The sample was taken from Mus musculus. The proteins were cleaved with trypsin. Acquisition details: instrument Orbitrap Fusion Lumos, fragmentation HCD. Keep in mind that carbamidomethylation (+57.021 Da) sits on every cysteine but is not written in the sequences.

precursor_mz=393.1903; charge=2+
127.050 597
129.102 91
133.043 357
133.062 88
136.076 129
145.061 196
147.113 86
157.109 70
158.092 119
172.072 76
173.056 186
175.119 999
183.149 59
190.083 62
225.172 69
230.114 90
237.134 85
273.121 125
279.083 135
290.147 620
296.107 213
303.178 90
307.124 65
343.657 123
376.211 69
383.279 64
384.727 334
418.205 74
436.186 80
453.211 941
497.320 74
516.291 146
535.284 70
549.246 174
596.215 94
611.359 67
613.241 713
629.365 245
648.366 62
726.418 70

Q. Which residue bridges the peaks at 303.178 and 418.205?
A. Difference 115.027, in line with aspartate (D) (residue mass 115.027).

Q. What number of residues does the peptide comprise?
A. It has 7 residues.

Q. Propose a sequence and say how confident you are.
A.
- VHMDGAR | high, 98%

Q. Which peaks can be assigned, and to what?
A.
157.11 y1-H2O
158.09 y1-NH3
175.12 y1
237.13 b2
303.18 y3
343.66 y6++
418.21 y4
549.25 y5

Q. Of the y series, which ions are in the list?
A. y1, y3, y4, y5 and y6.

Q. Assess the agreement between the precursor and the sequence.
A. Error in ppm: +1.3 (calculated m/z 393.1898).

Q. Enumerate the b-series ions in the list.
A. b2.

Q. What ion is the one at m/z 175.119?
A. At m/z 175.119 the ion is y1, which denotes the last residue (R), charge 1+.